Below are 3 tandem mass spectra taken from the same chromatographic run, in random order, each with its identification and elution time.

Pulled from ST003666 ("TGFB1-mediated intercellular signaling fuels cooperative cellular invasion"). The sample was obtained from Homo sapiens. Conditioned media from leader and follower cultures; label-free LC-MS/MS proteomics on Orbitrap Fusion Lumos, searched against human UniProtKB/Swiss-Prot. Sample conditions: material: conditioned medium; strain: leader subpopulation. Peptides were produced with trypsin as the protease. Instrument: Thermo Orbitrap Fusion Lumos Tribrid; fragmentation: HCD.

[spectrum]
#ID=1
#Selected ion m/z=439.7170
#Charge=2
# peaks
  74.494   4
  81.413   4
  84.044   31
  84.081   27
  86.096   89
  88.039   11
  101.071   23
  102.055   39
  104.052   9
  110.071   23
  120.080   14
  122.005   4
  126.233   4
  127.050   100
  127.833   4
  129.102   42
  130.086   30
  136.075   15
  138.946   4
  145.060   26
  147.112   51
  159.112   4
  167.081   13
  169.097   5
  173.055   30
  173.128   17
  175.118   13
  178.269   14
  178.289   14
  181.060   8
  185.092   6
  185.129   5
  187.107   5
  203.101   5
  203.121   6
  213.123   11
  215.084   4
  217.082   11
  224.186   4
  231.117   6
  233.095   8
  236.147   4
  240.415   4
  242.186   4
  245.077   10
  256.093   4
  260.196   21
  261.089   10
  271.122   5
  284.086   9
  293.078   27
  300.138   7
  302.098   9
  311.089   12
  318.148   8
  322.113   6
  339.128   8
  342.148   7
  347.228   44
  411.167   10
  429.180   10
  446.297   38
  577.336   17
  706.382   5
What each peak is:
mz,ion
147.112,y1
260.196,y2
347.228,y3
446.297,y4
577.336,y5
706.382,y6
173.055,b2
302.098,b3
129.102,y1-H2O
130.086,y1-NH3
242.186,y2-H2O
284.086,b3-H2O
145.060,a2
300.138,int MVS-H2O
318.148,int MVS
84.044,E-H2O immonium
84.081,K-NH3 immonium
86.096,L/I immonium
88.039,D immonium
102.055,E immonium
104.052,M immonium
Top hit: GDEMVSLK
Assignment confidence: 99%
Elution time: 12.3 minutes

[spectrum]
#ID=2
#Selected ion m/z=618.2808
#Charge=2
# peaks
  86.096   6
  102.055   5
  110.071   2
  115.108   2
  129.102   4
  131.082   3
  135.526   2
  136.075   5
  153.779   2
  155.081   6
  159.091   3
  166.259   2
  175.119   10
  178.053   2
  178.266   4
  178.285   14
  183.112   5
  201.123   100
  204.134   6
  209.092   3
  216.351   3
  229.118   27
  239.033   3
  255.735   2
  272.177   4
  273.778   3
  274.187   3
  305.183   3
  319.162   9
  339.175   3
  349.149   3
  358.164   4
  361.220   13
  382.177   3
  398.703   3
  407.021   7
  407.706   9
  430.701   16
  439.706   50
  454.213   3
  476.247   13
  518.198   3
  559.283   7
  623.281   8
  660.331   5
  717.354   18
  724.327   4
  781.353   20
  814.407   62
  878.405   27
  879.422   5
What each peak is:
mz,ion
175.119,y1
274.187,y2
361.220,y3
476.247,y4
623.281,y5
724.327,y6
781.353,y7
878.405,y8
439.706,y8²⁺
229.118,b2
358.164,b3
559.283,y5-CH4SO
660.331,y6-CH4SO
717.354,y7-CH4SO
382.177,y7-H2O²⁺
814.407,y8-CH4SO
407.706,y8-CH4SO²⁺
430.701,y8-H2O²⁺
201.123,a2
155.081,int PG
86.096,L/I immonium
102.055,E immonium
Top hit: DLEPGTM[+15.9949]DSVR
Assignment confidence: 99%
Elution time: 11.2 minutes

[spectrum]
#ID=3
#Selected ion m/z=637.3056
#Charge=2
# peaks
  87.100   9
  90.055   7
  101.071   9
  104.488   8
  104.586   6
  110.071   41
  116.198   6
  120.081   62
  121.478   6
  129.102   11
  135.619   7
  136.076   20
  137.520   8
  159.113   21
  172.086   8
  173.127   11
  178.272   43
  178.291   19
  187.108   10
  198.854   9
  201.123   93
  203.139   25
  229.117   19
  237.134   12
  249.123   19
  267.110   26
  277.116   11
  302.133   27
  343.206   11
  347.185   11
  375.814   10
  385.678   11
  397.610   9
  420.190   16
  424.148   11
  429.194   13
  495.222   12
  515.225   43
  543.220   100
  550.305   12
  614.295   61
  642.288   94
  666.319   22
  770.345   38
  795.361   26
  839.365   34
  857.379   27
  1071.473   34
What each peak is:
mz,ion
90.055,y1
203.139,y2
277.116,b2
543.220,b4
642.288,b5
770.345,b6
385.678,b6²⁺
857.379,b7
429.194,b7²⁺
1071.473,b9
839.365,b7-H2O
420.190,b7-H2O²⁺
249.123,a2
515.225,a4
614.295,a5
159.113,int SV-CO
187.108,int SV
201.123,int DI-CO
229.117,int DI
237.134,int HV
267.110,int EH
302.133,int SVD
495.222,int EEHV
101.071,Q immonium
110.071,H immonium
120.081,F immonium
Top hit: FEEHVQSVDIA
Assignment confidence: 99%
Elution time: 22.9 minutes